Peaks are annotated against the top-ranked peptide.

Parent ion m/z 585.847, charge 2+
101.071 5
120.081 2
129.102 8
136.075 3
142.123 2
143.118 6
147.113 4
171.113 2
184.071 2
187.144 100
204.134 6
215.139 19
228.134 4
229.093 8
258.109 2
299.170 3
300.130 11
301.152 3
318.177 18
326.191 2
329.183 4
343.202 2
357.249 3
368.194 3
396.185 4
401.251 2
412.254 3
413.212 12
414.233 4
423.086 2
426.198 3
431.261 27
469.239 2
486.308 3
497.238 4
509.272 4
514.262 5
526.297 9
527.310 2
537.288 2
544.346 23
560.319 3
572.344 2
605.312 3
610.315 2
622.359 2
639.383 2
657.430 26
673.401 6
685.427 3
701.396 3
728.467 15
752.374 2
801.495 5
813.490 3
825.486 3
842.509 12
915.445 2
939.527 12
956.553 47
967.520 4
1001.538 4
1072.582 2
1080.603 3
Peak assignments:
187.144 a2
956.553 y9
431.261 y4
657.430 y6
544.346 y5
215.139 b2
318.177 y3
728.467 y7
842.509 y8
939.527 y9-NH3
413.212 int. INNA
300.130 int. NNA
229.093 int. NN
129.102 y1-H2O
204.134 y2
514.262 b5
228.134 int. IN
497.238 b5-NH3
147.113 y1
414.233 y4-NH3
329.183 b3
301.152 y3-NH3
412.254 int. NALI
426.198 b4-NH3
299.170 int. NAL
825.486 y8-NH3
610.315 b6-NH3
Peptide candidates:
1. TINNALIINGK 99%
Chemical formula: C51H91N15O16
Intensity explained: 77%
Protein: Transaldolase (Celly_2666, F0R9Y8)
Position in protein: 431-441
Residues whose order the peaks leave open: T1-I2

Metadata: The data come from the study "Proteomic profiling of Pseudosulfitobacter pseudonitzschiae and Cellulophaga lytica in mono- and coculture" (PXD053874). The study covers Cellulophaga lytica and Pseudosulfitobacter pseudonitzschiae. Sample details: material: cells from agar colonies; medium: RMAR agar (1.2% agar). For digestion, trypsin was used. Setup: Orbitrap Exploris 480, HCD.